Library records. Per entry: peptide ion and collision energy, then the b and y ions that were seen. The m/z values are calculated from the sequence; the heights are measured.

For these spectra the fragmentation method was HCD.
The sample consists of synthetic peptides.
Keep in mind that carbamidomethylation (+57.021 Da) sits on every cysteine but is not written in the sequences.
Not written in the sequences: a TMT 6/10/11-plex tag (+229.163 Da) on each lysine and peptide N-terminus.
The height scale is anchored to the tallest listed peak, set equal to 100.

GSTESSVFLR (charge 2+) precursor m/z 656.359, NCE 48
175.119 100 y1+
287.192 14 b1+
288.203 14 y2+
374.224 14 b2+
435.271 6 y3+
475.271 18 b3+
534.340 3 y4+
604.314 23 b4+
621.372 2 y5+
691.346 19 b5+
708.404 6 y6+
778.378 23 b6+
877.446 3 b7+
1025.526 2 y9+

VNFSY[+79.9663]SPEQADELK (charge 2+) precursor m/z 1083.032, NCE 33
329.239 67 b1+
376.276 100 y1+
443.282 52 b2+
489.360 43 y2+
590.350 37 b3+
618.402 87 y3+
677.382 26 b4+
733.429 22 y4+
804.466 24 y5+
920.412 17 b5+
932.525 23 y6+
1007.444 31 b6+
1158.620 45 y8+
1233.539 16 b8+
1245.652 24 y9+
1361.598 9 b9+
1432.635 6 b10+
1488.682 8 y10+
1547.662 22 b11+
1575.714 10 y11+
1676.704 8 b12+
1722.782 8 y12+
1789.788 8 b13+
1836.825 11 y13+

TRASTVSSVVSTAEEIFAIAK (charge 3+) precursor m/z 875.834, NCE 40
373.722 2 b5++
376.276 63 y1+
423.256 3 b6++
447.313 100 y2+
466.772 11 b7++
487.319 3 b2+
510.288 56 b8++
559.822 68 b9++
560.397 49 y3+
609.356 58 b10++
631.434 54 y4+
645.388 2 b4+
652.872 30 b11++
703.396 12 b12++
738.915 19 b13++
746.436 3 b5+
778.502 65 y5+
803.436 43 b14++
845.504 6 b6+
867.957 48 b15++
891.586 18 y6+
924.499 9 b16++
932.536 6 b7+
998.033 2 b17++
1019.568 23 b8+
1020.629 16 y7+
1118.637 32 b9+
1149.672 8 y8+
1217.705 17 b10+
1220.709 5 y9+
1304.737 9 b11+
1321.756 2 y10+
1405.785 3 b12+
1408.788 4 y11+
1476.822 3 b13+
1605.865 5 b14+
1734.907 6 b15+